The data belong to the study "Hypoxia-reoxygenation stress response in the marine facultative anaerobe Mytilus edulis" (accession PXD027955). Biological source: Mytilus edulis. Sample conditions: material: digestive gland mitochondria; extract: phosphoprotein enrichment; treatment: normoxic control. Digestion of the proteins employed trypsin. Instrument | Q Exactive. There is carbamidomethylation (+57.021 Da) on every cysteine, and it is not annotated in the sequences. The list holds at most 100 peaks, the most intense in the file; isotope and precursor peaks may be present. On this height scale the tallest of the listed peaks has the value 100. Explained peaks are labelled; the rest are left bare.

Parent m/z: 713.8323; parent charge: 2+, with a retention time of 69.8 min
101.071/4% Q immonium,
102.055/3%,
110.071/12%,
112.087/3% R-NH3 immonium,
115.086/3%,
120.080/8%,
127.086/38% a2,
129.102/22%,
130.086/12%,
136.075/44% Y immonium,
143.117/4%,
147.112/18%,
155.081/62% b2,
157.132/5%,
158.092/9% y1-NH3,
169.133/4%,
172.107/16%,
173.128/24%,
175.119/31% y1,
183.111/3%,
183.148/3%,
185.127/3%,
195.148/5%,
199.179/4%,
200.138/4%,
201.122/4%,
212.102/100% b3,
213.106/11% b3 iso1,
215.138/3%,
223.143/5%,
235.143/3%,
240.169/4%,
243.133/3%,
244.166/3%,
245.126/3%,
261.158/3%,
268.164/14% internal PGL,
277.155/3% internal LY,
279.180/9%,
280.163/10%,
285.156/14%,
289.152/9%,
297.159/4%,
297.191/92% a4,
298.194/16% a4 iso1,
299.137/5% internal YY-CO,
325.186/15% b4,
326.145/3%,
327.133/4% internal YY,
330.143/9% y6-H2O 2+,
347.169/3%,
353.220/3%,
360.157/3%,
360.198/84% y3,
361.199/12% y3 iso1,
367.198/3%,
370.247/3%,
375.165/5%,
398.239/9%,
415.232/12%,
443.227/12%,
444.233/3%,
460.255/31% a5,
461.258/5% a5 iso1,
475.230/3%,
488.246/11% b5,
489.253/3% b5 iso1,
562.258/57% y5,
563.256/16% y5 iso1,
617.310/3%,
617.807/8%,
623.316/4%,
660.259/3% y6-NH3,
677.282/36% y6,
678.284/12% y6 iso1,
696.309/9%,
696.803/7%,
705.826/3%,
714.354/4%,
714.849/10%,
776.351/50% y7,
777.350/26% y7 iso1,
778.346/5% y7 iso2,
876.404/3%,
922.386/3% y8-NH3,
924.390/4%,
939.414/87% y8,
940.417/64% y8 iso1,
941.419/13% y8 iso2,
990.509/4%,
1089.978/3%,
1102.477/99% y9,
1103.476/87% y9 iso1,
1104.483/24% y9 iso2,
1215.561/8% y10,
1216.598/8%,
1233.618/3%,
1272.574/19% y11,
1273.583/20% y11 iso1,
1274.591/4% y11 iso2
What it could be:
* GPGLYYVDSDGQR [99%]
Theoretical neutral mass: 1425.6525 Da; Explained intensity: 77%; Bond coverage: 9 of 12; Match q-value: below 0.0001; Source protein: Proteasome subunit beta (MEDL_25257, A0A8S3RX24); Residues: 176-188; Species: Mytilus edulis; Precursor neutral mass: 1425.650 Da